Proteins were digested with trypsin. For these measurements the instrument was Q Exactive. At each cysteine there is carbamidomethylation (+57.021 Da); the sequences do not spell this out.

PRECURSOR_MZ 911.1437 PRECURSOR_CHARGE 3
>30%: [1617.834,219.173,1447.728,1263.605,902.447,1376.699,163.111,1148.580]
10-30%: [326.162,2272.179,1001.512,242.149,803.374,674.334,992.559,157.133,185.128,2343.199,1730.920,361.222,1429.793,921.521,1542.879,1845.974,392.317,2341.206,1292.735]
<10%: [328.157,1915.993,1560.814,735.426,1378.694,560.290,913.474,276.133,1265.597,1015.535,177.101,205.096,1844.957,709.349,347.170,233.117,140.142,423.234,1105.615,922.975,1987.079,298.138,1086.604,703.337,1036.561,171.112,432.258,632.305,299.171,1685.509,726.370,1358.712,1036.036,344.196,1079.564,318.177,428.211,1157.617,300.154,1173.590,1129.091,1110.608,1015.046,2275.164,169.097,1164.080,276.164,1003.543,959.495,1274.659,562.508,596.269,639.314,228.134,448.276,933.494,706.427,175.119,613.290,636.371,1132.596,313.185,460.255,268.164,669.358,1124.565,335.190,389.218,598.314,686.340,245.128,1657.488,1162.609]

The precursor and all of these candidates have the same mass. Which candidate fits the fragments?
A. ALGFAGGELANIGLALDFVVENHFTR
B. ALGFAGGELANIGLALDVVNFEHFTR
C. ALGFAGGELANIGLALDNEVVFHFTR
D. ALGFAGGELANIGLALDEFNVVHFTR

Answer: A
b and y ions matched in the spectrum: 28 for A, 25 for B, 25 for C and 25 for D.

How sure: very strong
Marked peaks:
y_1 +R 175.12
y_2 +T 276.16
y_3 +F 423.23
y_4 +H 560.29
y_5 +N 674.33
y_6 +E 803.37
y_7 +V 902.45
y_9 +FV 1148.58
y_10 +D 1263.61
y_10++ 632.31
y_11 +L 1376.70
y_12 +A 1447.73
y_13 +L 1560.81
y_14 +G 1617.83
y_16 +NI 1844.96
y_16++ 922.98
y_17 +A 1915.99
y_18++ +L 1015.05
y_19++ +E 1079.56
y_21 +GG 2272.18
y_22 +A 2343.20
b_2 +AL 185.13
b_3 +G 242.15
b_4 +F 389.22
b_5 +A 460.26
b_8 +GGE 703.34
b_11 +LAN 1001.51
b_18 1730.92
a_2 157.13
a_4 361.22
a_5 432.26
int(LG) 171.11
int(GF-CO) 177.10
int(GF) 205.10
int(NI) 228.13
int(GFA) 276.13
int(LAN) 299.17
int(GEL) 300.15
int(LGF) 318.18
int(ELAN) 428.21
y_16 isotope 1845.97